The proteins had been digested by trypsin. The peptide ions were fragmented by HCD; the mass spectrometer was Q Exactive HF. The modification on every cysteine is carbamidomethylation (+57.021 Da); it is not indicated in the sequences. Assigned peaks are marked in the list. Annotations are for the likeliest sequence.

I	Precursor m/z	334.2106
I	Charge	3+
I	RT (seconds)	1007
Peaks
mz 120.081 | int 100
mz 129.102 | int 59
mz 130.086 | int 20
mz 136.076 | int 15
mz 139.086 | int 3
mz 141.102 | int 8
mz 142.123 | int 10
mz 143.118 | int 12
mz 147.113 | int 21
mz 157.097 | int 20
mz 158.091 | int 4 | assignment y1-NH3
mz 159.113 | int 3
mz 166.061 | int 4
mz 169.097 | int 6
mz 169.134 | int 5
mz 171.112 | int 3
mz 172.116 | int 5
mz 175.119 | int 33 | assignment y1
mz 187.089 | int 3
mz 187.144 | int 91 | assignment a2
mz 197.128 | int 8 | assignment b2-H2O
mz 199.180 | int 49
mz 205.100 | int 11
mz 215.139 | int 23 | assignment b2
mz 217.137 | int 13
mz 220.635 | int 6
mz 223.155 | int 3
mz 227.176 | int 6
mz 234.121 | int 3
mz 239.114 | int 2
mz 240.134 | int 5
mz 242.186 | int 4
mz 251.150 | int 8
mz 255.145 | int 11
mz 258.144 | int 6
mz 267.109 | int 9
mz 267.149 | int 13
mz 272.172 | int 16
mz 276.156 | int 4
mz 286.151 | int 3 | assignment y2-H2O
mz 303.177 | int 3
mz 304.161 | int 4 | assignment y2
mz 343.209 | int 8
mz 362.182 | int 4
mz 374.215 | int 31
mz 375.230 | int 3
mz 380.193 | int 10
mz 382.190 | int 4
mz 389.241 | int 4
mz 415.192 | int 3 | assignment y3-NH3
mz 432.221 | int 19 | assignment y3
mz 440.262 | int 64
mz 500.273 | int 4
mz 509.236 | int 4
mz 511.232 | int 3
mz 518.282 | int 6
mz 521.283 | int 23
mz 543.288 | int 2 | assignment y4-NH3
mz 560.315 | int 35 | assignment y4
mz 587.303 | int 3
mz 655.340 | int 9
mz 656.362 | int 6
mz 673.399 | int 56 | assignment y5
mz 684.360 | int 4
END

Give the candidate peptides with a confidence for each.
* ITILKQER: 0.99

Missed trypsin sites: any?
The enzyme failed to cut after K5, giving a count of 1.

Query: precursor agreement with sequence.
Against the calculated m/z of 334.2098, the error is +2.3 ppm.